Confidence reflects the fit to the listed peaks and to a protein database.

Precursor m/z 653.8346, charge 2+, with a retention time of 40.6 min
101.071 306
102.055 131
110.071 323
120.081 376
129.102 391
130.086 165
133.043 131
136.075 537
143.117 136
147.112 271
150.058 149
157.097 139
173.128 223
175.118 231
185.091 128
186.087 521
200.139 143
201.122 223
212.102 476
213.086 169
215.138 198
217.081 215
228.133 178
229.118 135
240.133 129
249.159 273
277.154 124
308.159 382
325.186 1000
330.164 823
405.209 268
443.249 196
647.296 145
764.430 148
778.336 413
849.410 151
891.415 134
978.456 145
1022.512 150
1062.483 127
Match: ANVEEAFINTAK - moderate, 75%
Ion assignments:
102.055,immonium E
120.081,immonium F
129.102,y1-H2O
130.086,y1-NH3
147.112,y1
186.087,b2
200.139,y2-H2O
201.122,y2-NH3
764.430,y7
1022.512,y9

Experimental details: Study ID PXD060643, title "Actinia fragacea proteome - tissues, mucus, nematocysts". Sample organism: Actinia fragacea. Sample details: extract: SDT buffer protein extract, trypsin digest. The sample was digested using trypsin. The spectra come from Q Exactive HF, and fragmentation was by HCD.